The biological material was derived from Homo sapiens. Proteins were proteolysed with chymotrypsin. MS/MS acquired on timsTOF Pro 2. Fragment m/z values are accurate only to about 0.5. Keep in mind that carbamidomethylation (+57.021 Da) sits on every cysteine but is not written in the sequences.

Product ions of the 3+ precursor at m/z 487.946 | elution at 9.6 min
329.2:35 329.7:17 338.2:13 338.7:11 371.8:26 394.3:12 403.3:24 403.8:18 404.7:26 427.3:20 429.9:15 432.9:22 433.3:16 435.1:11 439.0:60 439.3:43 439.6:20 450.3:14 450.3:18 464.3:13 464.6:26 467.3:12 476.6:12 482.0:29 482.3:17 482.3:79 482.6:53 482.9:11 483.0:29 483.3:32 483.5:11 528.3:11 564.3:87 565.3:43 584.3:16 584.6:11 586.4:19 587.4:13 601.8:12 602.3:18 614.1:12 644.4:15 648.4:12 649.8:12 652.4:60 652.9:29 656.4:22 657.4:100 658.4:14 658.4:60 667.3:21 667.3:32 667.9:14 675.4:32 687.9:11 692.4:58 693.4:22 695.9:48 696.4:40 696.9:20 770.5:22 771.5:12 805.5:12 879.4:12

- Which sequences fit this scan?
  ASKRVDIQNKRF
Conf.: very strong, 99%
Not ruled out: none

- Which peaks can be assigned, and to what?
  329.2	b6++
403.3	y6++
450.3	y3+
482.3	prec-H2O+++
564.3	y4+
565.3	y4+ 13C
652.4	y10++
657.4	b6+
658.4	b6+ 13C
692.4	y5+
693.4	y5+ 13C
695.9	y11++
770.5	b7+
771.5	b7+ 13C
805.5	y6+